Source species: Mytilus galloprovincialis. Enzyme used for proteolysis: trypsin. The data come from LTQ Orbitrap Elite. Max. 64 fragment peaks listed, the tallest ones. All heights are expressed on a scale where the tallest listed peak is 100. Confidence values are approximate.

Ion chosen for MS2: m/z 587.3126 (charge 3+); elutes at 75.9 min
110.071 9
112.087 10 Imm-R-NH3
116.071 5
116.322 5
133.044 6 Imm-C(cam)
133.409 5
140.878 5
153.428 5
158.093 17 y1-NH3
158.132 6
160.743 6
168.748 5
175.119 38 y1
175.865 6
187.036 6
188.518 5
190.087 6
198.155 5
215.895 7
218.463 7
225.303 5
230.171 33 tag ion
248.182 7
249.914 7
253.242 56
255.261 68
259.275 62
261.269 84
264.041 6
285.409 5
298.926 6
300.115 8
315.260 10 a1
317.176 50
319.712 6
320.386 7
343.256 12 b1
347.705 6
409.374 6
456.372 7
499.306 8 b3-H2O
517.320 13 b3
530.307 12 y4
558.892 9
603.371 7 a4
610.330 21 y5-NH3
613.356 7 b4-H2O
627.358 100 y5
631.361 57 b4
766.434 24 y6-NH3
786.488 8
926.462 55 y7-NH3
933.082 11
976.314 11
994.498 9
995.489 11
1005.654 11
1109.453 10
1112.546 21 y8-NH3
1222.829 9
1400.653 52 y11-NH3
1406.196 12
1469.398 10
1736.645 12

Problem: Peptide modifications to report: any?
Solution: Yes. Mods: a TMT 6/10/11-plex tag on the N-terminus and carbamidomethylation on C6.

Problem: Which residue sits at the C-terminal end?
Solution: R, that is, arginine.

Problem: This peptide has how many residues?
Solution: Residue count: 12.

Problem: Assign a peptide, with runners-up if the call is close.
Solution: [+229.1629]-ISSNWC[+57.0215]RPQQVR
Reliability: 99%

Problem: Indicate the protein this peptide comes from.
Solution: Ubiquinol-cytochrome c reductase iron-sulfur subunit (MGAL_10B082079, A0A8B6CGQ6), residues 109 to 120.

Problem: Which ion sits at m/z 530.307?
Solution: Ion: y4. m/z: 530.307. Corresponds to the last 4 residues (QQVR), charge 1+.

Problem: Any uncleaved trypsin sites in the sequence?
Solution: None were missed.

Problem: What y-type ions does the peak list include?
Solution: y1, y4 and y5.